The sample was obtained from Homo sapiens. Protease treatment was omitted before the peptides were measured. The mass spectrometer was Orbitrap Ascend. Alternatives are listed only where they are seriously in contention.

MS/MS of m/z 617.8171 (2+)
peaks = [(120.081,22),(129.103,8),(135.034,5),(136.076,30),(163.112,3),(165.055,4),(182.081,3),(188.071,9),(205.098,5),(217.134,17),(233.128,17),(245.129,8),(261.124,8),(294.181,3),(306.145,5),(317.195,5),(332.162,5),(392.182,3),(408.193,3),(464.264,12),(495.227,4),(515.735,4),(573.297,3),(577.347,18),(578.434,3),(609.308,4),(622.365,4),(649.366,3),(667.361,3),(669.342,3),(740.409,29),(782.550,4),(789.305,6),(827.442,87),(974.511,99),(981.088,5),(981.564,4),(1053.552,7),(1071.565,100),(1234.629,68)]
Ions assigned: y3 = 317.195 | y4 = 464.264 | y5 = 577.347 | y6 = 740.409 | y7 = 827.442 | y8 = 974.511 | y9 = 1071.565 | b2 = 261.124 | b3 = 408.193 | b4 = 495.227 | b9^2+ = 573.297 | y9-H2O = 1053.552 | a2 = 233.128 | prec-NH3^2+ = 609.308 | prec = 1234.629 | int. PF-CO = 217.134 | int. PF = 245.129 | int. PFS = 332.162 | immonium F = 120.081 | immonium Y = 136.076
Hits:
  YPFSYLFRAA (secure)
Theoretical neutral mass: 1233.6182 Da | Bond coverage: 8 of 9 | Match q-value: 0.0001 | Source protein: Cytosolic purine 5'-nucleotidase (NT5C2, P49902) | Location: 471-480 | Taxon: Homo sapiens | Order not shown by the fragments: R8-A9